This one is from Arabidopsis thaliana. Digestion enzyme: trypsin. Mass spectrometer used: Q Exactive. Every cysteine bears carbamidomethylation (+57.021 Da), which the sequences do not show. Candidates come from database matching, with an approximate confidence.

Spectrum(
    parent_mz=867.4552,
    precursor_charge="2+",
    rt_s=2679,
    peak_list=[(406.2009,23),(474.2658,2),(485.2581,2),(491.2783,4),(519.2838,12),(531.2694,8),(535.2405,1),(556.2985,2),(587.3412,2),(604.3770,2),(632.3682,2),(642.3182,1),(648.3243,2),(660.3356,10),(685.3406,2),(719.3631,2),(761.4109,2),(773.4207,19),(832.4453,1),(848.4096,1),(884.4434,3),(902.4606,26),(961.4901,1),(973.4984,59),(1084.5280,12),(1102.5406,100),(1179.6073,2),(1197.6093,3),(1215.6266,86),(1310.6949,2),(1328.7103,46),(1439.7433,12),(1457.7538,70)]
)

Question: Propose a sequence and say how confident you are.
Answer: YIELLEAEIEELNR [very strong]

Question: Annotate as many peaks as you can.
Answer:
b(3) 406.2009
b(4) 519.2838
a(5) 604.3770
b(5) 632.3682
y(5)-H2O 642.3182
y(5) 660.3356
b(6) 761.4109
y(6) 773.4207
b(7) 832.4453
y(7)-H2O 884.4434
y(7) 902.4606
b(8) 961.4901
y(8) 973.4984
y(9)-H2O 1084.5280
y(9) 1102.5406
y(10)-H2O 1197.6093
y(10) 1215.6266
y(11)-H2O 1310.6949
y(11) 1328.7103
y(12)-H2O 1439.7433
y(12) 1457.7538